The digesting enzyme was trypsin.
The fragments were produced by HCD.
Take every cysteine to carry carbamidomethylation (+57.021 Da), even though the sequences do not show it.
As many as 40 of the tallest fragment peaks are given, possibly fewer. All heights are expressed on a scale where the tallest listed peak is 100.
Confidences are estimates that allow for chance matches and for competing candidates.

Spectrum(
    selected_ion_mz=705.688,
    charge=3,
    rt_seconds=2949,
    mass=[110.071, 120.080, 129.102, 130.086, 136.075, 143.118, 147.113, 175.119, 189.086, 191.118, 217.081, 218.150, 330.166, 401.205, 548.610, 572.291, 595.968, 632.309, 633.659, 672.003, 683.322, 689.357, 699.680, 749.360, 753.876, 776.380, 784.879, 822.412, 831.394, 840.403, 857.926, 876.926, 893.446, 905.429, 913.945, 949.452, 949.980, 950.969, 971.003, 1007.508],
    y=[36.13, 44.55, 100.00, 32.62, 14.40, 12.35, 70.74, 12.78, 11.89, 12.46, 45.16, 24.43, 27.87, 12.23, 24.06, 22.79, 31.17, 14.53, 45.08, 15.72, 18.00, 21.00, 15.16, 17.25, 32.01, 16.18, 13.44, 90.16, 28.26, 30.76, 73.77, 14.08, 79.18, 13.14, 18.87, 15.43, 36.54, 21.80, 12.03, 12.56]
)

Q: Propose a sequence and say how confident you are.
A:
  TDLAAHEERVNEVSQFAAK [0.99]

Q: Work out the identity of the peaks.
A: 129.10 is y1-H2O | 822.41 is y14++ | 893.45 is y16++ | 857.93 is y15++ | 147.11 is y1 | 217.08 is b2 | 633.66 is y17+++ | 120.08 is immonium F | 949.98 is y17++ | 110.07 is immonium H | 130.09 is y1-NH3 | 753.88 is y13++ | 595.97 is y16+++ | 840.40 is b15++ | 831.39 is b15-H2O++ | 330.17 is b3 | 218.15 is y2 | 689.36 is y12++ | 913.95 is b16++ | 683.32 is b12++ | 776.38 is b14++ | 672.00 is y18+++ | 949.45 is b17++ | 699.68 is prec-H2O+++ | 905.43 is b16-NH3++ | 1007.51 is y18++ | 401.21 is b4 | 189.09 is a2